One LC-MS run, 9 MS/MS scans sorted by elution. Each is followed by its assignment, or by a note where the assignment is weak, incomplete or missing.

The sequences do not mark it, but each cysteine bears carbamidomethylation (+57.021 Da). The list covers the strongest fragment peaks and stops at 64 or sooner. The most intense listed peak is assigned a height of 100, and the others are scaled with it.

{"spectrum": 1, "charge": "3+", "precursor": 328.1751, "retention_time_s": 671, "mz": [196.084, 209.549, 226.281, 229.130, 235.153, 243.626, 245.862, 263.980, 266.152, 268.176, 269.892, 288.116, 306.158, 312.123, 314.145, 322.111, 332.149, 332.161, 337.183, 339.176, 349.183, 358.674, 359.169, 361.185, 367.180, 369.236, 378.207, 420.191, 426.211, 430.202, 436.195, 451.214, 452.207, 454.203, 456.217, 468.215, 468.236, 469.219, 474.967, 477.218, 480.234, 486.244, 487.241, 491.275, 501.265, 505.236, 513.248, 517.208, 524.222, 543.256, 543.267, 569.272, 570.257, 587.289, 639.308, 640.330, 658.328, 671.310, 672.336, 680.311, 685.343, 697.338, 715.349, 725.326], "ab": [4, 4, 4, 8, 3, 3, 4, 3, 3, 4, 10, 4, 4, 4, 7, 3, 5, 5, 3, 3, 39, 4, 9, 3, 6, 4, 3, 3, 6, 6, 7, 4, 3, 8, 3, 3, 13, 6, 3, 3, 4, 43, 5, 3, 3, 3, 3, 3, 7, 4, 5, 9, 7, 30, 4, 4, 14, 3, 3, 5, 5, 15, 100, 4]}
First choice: PGIGATHSSR, 90%
Formula: C40H67N15O14; Mass error: +4.3 ppm; Residues the ladder does not order: P1-I3, S9-R10
Peaks accounted for: 243.626 [y4^2], 332.161 [y3-NH3], 349.183 [y3], 361.185 [b8^2], 468.236 [y4-H2O], 469.219 [y4-NH3], 486.244 [y4], 569.272 [y5-H2O], 570.257 [y5-NH3], 587.289 [y5], 658.328 [y6], 697.338 [y7-H2O], 715.349 [y7]

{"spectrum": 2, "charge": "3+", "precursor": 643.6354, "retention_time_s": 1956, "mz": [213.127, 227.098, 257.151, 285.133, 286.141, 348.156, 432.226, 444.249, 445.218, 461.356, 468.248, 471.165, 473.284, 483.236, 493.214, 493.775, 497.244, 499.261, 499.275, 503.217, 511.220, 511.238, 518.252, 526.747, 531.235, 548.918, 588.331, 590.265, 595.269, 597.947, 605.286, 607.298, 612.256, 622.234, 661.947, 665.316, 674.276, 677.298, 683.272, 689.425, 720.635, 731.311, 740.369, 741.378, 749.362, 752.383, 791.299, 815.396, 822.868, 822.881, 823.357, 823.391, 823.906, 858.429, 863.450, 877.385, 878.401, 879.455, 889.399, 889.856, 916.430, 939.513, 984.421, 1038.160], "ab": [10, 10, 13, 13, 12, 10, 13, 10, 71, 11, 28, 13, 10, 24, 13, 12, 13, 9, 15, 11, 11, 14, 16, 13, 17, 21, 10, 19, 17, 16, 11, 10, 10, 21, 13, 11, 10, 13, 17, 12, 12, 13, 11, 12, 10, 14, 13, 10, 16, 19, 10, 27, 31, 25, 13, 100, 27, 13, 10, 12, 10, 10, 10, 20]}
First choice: none found

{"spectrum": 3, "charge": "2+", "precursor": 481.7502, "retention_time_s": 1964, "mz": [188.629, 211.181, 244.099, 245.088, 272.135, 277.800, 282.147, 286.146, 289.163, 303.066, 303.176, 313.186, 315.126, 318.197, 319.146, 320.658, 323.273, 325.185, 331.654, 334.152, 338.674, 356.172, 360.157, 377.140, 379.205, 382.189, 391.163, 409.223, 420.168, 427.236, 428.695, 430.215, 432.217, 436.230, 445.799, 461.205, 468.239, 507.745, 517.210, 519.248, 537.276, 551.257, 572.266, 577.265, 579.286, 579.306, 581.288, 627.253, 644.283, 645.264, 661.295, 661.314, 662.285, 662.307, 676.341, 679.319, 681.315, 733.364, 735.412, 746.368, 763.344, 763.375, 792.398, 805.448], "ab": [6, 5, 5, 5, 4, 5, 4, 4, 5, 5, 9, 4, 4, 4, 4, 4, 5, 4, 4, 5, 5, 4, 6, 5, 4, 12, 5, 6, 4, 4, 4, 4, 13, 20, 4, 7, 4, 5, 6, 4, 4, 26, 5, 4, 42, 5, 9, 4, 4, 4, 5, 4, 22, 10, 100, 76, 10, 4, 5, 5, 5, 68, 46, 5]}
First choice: no peptide assigned

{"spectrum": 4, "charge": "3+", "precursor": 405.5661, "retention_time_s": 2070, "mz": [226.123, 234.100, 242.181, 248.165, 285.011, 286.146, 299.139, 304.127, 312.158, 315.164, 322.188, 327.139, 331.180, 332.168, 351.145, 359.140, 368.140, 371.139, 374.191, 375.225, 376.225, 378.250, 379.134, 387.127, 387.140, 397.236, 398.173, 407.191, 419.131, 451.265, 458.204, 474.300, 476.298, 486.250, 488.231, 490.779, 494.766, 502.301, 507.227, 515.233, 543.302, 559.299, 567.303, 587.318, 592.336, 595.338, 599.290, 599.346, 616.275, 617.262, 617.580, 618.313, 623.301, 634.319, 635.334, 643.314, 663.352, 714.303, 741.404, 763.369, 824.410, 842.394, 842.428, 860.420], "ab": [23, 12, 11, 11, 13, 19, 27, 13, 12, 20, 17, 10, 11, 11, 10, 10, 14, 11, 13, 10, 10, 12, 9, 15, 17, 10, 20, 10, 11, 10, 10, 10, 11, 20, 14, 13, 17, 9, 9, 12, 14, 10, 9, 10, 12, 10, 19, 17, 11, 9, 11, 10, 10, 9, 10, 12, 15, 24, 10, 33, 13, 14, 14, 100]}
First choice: LLKPECVLDK, 99%
Formula: C54H95N13O16S; Mass error: +2.0 ppm; Residues the ladder does not order: L8-K10
Peaks accounted for: 375.225 [y3], 474.300 [y4], 486.250 [y8-NH3^2], 494.766 [y8^2], 515.233 [int. KPEC], 599.290 [int. PECVL], 634.319 [y5], 741.404 [b6], 763.369 [y6], 842.394 [y7-H2O], 860.420 [y7]

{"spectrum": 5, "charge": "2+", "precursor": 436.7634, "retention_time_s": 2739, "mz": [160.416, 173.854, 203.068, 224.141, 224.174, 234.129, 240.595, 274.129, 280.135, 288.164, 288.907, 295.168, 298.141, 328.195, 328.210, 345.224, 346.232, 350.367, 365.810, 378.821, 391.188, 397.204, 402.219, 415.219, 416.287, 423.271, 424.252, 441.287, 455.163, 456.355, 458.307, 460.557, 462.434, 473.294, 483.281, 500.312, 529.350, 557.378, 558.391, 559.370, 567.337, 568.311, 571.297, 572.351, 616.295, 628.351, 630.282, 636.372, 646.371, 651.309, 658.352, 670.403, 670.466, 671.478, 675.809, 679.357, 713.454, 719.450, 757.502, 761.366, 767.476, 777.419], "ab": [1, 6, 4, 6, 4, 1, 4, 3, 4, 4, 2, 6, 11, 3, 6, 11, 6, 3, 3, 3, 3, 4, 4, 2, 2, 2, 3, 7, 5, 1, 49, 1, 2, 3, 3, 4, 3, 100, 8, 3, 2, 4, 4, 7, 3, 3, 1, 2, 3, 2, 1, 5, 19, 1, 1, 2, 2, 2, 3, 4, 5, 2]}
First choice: DSLVLLGR, 99%
Formula: C38H69N11O12; Mass error: -0.5 ppm; Residues the ladder does not order: L6-R8
Peaks accounted for: 203.068 [b2], 298.141 [b3-H2O], 328.195 [y3-NH3], 345.224 [y3], 397.204 [b4-H2O], 415.219 [b4], 441.287 [y4-NH3], 458.307 [y4], 557.378 [y5], 670.466 [y6], 757.502 [y7]

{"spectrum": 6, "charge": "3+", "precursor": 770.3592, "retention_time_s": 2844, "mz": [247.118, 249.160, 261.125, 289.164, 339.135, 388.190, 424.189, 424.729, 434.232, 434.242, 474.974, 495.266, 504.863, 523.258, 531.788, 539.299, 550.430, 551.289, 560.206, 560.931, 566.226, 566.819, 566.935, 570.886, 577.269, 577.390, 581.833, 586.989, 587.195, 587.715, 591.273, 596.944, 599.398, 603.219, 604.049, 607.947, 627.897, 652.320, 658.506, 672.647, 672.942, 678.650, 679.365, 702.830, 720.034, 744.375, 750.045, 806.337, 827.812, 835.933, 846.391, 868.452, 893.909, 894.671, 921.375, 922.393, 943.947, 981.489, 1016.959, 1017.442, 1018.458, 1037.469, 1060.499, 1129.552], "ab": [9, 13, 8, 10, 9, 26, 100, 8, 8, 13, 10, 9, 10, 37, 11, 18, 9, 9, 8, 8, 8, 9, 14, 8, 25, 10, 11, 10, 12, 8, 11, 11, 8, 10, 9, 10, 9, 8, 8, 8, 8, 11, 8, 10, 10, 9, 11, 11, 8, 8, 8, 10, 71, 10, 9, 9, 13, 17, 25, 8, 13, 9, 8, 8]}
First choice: YIM[Oxidation]VPSGNM[Oxidation]GVFDPTEIHNR, 90%
Formula: C100H153N27O32S2; Mass error: -2.5 ppm; Residues the ladder does not order: Y1-I2, P5-F12, D13-E16, I17-H18, N19-R20
Peaks accounted for: 249.160 [a2], 289.164 [y2], 424.189 [b3], 424.729 [y7-H2O^2], 495.266 [a4], 523.258 [b4], 539.299 [y4], 893.909 [y16^2], 981.489 [y8], 1016.959 [y18^2], 1018.458 [b10-CH4SO]

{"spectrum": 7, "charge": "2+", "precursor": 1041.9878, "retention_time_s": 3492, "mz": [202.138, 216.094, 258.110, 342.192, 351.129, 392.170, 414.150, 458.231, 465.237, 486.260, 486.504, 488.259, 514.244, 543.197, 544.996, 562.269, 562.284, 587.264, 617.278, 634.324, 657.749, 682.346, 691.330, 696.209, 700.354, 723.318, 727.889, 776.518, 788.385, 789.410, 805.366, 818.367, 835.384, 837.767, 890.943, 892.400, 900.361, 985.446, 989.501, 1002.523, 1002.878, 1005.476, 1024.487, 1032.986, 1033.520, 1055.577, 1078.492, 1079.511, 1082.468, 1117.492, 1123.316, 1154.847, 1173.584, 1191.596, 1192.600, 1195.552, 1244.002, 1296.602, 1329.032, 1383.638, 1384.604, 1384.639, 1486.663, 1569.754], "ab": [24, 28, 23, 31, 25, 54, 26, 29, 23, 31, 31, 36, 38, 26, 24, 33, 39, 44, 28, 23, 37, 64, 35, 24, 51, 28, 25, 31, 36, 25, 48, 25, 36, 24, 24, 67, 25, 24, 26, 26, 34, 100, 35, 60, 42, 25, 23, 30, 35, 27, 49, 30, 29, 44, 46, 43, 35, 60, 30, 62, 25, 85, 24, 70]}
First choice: unidentified

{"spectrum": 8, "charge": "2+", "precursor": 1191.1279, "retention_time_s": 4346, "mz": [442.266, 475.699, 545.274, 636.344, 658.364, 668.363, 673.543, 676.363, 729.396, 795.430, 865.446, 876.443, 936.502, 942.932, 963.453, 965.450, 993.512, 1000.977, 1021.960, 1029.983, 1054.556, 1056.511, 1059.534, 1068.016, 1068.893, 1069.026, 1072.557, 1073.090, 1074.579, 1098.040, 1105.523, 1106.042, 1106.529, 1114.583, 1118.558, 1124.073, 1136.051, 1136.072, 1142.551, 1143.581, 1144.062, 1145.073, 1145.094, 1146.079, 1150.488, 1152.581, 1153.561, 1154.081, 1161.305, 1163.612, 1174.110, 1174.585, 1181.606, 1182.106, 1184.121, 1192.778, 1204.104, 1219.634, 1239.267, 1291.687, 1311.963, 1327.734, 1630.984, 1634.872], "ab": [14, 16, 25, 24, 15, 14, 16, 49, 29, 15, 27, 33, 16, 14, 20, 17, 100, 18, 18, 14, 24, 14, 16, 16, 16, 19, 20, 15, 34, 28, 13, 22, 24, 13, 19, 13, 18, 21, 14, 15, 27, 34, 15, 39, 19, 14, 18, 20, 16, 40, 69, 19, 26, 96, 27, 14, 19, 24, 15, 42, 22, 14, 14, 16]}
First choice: SFAVGTLAETIQGLGAASAQFVSR, 90%
Formula: C105H169N29O34; Mass error: +1.1 ppm; Residues the ladder does not order: S1-L7, T10-I11, G13-L14, A17-A19, Q20-R24
Peaks accounted for: 545.274 [b6-H2O], 636.344 [y5], 658.364 [b7-H2O], 676.363 [b7], 729.396 [b8-H2O], 865.446 [y8], 876.443 [b9], 936.502 [y9], 993.512 [y10], 1072.557 [b11-H2O], 1163.612 [y12], 1182.106 [parent-H2O^2], 1291.687 [y13], 1634.872 [y16]

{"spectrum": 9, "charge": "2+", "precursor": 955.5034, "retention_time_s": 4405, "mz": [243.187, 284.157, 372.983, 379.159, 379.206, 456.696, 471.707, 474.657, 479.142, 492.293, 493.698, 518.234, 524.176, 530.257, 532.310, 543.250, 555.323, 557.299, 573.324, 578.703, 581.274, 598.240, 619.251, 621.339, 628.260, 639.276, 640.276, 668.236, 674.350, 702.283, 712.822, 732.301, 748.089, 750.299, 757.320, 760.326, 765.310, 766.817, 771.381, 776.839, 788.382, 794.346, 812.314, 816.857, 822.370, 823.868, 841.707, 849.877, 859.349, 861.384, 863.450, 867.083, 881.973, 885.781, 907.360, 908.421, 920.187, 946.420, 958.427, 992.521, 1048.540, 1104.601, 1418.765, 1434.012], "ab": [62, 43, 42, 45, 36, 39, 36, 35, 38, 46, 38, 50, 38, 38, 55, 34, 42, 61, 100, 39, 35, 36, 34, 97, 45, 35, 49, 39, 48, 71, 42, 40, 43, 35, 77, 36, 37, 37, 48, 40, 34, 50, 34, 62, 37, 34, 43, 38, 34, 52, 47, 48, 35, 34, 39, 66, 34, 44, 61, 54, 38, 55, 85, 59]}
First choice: SGSFINSLLQLEELGFR, 90%
Formula: C86H136N22O27; Mass error: -1.2 ppm; Residues the ladder does not order: S1-F4, N6-L8, L9-Q10, L11-E12, G15-R17
Peaks accounted for: 379.159 [b4], 379.206 [y3], 492.293 [y4], 621.339 [y5], 788.382 [b8-H2O], 863.450 [y7], 1104.601 [y9], 1418.765 [y12]

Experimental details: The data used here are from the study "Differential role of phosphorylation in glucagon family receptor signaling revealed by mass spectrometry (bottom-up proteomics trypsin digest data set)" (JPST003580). The specimen is from Homo sapiens. Experimental condition: strain: FreeStyle 293-F; material: cells; treatment: glucagon (1-29); dose: 1 µM; time: 10 min. Cleavage enzyme: trypsin.